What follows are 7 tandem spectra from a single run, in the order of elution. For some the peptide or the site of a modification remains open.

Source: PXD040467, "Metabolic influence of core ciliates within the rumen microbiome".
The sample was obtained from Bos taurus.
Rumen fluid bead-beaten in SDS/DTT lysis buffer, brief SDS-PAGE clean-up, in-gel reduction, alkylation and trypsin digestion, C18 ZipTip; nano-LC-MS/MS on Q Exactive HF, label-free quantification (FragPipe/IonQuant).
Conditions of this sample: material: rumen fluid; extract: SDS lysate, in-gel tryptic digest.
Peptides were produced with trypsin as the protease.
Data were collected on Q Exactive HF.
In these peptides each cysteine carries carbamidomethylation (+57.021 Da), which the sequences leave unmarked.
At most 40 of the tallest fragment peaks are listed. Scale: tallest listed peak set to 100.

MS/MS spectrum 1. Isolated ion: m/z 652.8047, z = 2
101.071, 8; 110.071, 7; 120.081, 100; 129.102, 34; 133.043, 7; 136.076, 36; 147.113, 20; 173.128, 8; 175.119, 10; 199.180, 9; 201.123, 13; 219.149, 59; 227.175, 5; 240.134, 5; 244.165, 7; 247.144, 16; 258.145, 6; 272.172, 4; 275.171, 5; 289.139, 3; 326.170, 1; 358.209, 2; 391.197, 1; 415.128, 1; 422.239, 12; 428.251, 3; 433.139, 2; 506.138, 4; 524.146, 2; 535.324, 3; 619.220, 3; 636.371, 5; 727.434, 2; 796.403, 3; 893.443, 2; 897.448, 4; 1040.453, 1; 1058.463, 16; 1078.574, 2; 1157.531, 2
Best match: unassigned

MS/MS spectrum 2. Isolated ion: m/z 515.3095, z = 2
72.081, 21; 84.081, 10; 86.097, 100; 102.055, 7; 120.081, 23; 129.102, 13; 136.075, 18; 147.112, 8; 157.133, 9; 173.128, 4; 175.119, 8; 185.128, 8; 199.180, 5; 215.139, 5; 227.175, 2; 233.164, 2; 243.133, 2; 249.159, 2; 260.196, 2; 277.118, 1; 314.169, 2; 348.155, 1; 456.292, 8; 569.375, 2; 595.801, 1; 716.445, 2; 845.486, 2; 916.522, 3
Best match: not identified

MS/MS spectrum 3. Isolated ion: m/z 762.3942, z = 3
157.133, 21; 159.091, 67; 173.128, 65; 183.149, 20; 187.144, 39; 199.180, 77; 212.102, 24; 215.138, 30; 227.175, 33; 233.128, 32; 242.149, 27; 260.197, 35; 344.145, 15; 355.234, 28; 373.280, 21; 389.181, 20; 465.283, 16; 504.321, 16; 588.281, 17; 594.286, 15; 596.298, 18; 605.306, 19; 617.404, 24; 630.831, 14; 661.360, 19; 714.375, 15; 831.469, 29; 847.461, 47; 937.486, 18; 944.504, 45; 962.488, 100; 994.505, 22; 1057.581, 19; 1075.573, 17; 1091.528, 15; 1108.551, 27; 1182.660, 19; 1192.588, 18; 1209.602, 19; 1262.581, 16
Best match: no confident match

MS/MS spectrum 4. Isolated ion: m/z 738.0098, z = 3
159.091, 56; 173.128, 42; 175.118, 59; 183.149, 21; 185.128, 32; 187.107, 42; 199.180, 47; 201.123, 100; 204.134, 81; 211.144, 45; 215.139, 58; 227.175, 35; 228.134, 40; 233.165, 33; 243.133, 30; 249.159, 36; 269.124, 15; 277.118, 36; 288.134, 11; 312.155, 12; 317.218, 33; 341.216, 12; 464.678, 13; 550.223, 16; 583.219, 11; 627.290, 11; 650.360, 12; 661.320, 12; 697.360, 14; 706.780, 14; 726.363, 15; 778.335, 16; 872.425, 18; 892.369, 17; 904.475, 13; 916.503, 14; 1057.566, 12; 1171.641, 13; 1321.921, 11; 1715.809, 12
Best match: unassigned

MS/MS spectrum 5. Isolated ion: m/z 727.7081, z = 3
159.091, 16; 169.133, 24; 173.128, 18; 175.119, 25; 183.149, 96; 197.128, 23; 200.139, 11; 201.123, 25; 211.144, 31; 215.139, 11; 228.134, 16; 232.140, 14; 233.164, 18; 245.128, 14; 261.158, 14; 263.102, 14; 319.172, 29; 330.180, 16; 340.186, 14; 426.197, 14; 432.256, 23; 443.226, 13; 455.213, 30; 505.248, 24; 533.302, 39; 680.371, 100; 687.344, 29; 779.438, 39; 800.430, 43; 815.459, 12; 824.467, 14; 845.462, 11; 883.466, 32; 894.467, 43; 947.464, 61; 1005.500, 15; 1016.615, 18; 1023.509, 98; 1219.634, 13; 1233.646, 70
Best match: unidentified

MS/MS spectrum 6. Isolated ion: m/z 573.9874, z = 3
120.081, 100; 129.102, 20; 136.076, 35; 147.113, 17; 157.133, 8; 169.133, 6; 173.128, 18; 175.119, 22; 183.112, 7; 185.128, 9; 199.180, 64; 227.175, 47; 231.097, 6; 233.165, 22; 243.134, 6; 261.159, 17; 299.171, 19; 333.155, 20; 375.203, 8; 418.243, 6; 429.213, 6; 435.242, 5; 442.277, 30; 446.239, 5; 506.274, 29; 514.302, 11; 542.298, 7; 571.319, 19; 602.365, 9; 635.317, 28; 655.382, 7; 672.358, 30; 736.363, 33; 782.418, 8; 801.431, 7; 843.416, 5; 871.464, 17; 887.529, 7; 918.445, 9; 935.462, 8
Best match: ILLANFLAQTEALM[+15.9949]R - confident, 98%
Calculated mass: 1718.9389 Da
Fragment matches:
120.081, 100 [immonium F]; 129.102, 20 [n/a]; 136.076, 35 [n/a]; 147.113, 17 [n/a]; 157.133, 8 [internal LA-CO]; 169.133, 6 [n/a]; 173.128, 18 [n/a]; 175.119, 22 [y(1)]; 183.112, 7 [n/a]; 185.128, 9 [internal LA]; 199.180, 64 [a(2)]; 227.175, 47 [b(2)]; 231.097, 6 [internal TE]; 233.165, 22 [internal FL-CO]; 243.134, 6 [n/a]; 261.159, 17 [internal FL]; 299.171, 19 [internal LAN]; 333.155, 20 [internal ANF]; 375.203, 8 [internal NFL]; 418.243, 6 [n/a]; 429.213, 6 [n/a]; 435.242, 5 [y(3)]; 442.277, 30 [y(4)-CH4SO]; 446.239, 5 [internal LANF]; 506.274, 29 [y(4)]; 514.302, 11 [n/a]; 542.298, 7 [n/a]; 571.319, 19 [y(5)-CH4SO]; 602.365, 9 [n/a]; 635.317, 28 [y(5)]; 655.382, 7 [b(6)-NH3]; 672.358, 30 [n/a]; 736.363, 33 [y(6)]; 782.418, 8 [n/a]; 801.431, 7 [n/a]; 843.416, 5 [n/a]; 871.464, 17 [y(8)-CH4SO]; 887.529, 7 [n/a]; 918.445, 9 [n/a]; 935.462, 8 [y(8)]

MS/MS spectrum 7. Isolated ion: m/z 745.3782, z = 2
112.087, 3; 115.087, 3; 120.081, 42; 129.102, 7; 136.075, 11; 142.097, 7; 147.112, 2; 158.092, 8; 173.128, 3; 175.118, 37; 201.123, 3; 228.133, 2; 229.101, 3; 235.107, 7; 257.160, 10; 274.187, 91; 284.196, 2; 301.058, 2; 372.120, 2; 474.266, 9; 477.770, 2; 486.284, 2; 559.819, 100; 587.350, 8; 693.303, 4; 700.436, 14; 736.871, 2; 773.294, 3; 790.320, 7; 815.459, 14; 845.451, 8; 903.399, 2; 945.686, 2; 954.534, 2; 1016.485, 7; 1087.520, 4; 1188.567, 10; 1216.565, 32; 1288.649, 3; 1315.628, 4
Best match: unknown